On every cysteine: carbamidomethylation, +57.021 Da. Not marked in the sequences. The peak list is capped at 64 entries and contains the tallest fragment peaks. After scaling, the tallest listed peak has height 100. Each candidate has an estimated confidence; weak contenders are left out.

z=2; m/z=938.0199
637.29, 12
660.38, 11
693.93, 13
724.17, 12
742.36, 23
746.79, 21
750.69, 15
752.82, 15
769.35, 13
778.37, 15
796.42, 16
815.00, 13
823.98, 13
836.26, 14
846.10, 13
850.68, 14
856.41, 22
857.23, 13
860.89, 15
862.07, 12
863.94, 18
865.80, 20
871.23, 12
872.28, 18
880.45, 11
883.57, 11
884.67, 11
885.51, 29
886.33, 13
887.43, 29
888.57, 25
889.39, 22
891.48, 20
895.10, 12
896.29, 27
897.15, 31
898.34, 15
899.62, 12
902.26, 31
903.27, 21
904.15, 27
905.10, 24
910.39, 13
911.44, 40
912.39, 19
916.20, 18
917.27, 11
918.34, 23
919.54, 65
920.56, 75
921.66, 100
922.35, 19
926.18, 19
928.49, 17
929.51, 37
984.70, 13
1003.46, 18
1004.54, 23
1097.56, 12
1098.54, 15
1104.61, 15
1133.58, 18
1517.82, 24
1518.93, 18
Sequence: ALNDQHVLLEGTLLKPN
How sure: 0.99
Elemental formula: C83H139N23O26
Monoisotopic mass: 1874.0262 Da
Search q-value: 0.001
Measured neutral mass: 1874.025 Da
Peak identities:
- y7, 742.36
- y9, 984.70
- y10, 1097.56
- y15^2+, 846.10
- y16^2+, 902.26
- b7, 778.37
- b8, 891.48
- b9, 1004.54
- b10, 1133.58
- b14, 1517.82
- b14 iso1, 1518.93

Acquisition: The digest was prepared with trypsin. The data were collected using CID fragmentation. Fragment masses are of low resolution, good to about 0.5 m/z.